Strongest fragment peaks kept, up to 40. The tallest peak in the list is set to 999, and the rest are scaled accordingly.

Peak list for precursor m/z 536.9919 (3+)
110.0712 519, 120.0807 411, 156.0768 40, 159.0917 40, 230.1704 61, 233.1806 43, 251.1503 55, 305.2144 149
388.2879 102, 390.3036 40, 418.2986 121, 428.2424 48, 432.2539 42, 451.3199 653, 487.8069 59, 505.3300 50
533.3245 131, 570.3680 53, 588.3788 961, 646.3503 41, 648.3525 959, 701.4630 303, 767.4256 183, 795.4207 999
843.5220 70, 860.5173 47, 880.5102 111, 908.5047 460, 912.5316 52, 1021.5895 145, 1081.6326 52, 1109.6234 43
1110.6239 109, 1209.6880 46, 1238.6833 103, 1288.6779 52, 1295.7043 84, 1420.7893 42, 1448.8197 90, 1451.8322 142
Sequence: (tmtpro)-IDDFILHK(tmtpro) (99%)
Share of listed intensity explained: 82% | Backbone bonds with an ion: 7 of 7 | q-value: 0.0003 | From protein: Protein kinase C theta type (Prkcq, Q9WTQ0) | Protein positions: 377-384 | Stretches of unproven order: none
Assigned peaks:
110.0712 H immonium
120.0807 F immonium
251.1503 int. LH
305.2144 intact tag
390.3036 a1
418.2986 b1
451.3199 y1
505.3300 a2
533.3245 b2
570.3680 y2-H2O
588.3788 y2
648.3525 b3
701.4630 y3
767.4256 a4
795.4207 b4
880.5102 a5
908.5047 b5
1021.5895 b6

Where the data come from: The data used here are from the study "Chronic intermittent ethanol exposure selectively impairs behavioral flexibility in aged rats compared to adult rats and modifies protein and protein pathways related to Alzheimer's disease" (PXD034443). Sampled organism(s): Rattus norvegicus. Experimental condition: material: hippocampus; time: aged (70 weeks old at start); tmt mix: ethanol gavage and water gavage rats; fraction: 8. The proteins were cleaved with trypsin. Run on Q Exactive HF.